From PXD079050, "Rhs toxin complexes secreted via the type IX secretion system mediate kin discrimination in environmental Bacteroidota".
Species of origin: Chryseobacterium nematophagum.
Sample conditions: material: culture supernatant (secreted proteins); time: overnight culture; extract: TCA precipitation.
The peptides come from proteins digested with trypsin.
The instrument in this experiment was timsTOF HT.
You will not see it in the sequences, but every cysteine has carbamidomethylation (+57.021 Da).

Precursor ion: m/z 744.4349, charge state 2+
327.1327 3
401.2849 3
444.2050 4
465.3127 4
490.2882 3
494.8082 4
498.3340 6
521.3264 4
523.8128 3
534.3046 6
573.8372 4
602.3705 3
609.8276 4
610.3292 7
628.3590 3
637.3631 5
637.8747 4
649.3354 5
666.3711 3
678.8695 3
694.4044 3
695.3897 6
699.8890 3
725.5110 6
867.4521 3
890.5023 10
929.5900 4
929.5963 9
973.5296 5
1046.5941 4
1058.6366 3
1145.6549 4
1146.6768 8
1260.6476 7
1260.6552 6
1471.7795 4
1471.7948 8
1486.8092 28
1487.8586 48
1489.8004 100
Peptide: TLQSEGFVKPILR (90%)
Formula: C68H114N18O19 | Precursor error: +3.0 ppm
Peak annotations: prec (1487.86), y6 (725.51), y4 (498.33), y11²⁺ (637.36), y8 (929.59), y10 (1145.65), y11-H2O²⁺ (628.36), y9 (1058.64), y3 (401.28)